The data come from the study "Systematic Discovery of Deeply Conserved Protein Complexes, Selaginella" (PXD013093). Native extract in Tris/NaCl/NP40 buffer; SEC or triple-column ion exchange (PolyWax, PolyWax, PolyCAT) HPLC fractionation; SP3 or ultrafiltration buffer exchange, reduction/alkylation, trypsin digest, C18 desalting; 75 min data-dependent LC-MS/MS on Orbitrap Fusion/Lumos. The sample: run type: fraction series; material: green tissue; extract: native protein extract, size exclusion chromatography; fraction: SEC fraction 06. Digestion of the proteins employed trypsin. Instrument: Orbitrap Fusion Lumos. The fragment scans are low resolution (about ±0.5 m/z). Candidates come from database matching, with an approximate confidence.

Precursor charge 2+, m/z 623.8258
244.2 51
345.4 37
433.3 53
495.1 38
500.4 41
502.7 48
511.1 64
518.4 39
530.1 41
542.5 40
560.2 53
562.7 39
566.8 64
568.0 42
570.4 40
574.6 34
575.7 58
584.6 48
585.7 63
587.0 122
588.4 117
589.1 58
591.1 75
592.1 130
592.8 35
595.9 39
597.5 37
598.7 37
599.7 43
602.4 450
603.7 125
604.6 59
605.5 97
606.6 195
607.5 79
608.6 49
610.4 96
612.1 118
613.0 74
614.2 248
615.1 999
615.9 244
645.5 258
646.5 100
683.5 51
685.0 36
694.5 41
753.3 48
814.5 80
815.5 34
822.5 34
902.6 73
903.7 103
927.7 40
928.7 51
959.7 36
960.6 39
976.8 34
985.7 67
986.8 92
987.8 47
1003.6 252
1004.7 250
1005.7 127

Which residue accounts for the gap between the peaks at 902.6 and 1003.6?
The match is threonine (T): gap 101.0, residue mass 101.0.

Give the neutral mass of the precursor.
The expression (m/z − 1.00728) × 2 evaluates to 1245.637 Da.

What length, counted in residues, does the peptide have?
Number of residues: 10.

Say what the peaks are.
y2 +PK 244.2
y3 +T 345.4
y5 +QE 602.4
y7 +PD 814.5
b3 +YRI 433.3
b5 +PD 645.5
b7 +QE 902.6
b8 +T 1003.6
parent-H2O++ 615.1
b5 isotope 646.5
y7 isotope 815.5

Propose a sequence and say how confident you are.
YRIPDQETPK
Certainty: 99%
Close rivals: none

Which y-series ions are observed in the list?
y2, y3, y5 and y7.

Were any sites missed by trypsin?
Number missed: 1, directly after R2.